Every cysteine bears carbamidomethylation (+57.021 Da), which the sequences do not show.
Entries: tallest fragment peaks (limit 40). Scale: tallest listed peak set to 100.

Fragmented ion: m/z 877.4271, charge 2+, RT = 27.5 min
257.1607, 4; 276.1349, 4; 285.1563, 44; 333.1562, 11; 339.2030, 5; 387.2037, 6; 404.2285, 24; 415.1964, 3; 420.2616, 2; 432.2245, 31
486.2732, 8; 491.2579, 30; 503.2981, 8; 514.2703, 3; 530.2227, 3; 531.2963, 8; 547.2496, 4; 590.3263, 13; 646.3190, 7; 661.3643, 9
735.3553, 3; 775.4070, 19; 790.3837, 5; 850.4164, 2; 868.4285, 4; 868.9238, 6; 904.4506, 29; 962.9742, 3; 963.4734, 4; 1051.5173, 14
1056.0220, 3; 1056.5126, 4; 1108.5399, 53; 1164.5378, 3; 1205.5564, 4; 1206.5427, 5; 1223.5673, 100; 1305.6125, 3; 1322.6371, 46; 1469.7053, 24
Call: VGQFVDGFENAVSGTAR (near certain, 99%)
Modifications: none; Intensity explained: 94%; Cleavages seen: 11 of 16; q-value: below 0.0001; Protein match: DUF676 domain-containing protein (MXAN_2037, Q1DAQ6); Protein's organism: Myxococcus xanthus; Observed mass: 1752.840 Da; Stretches of unproven order: V1-Q3, G14-R17
Ions assigned: 404.2285 y4 | 491.2579 y5 +S | 590.3263 y6 +V | 661.3643 y7 +A | 775.4070 y8 +N | 904.4506 y9 +E | 1051.5173 y10 +F | 1108.5399 y11 +G | 1223.5673 y12 +D | 1322.6371 y13 +V | 1469.7053 y14 +F | 735.3553 y14^2 | 285.1563 b3 +VGQ | 432.2245 b4 +F | 531.2963 b5 +V | 646.3190 b6 +D | 850.4164 b8 +GF | 1164.5378 b11 +ENA | 387.2037 y4-NH3 | 1205.5564 y12-H2O | 1206.5427 y12-NH3 | 1305.6125 y13-NH3 | 790.3837 y15-H2O^2 | 415.1964 b4-NH3 | 514.2703 b5-NH3 | 257.1607 a3 | 503.2981 a5 | 868.4285 precursor-H2O^2 | 868.9238 precursor-NH3^2 | 276.1349 int. QF | 333.1562 int. GQF

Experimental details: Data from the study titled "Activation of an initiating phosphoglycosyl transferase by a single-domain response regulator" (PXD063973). Taxon: Myxococcus xanthus DK 1622. Experimental condition: strain: DK1622 background; material: cells. Proteins were cut into peptides with trypsin. Run on Orbitrap Exploris 480, fragmented with HCD.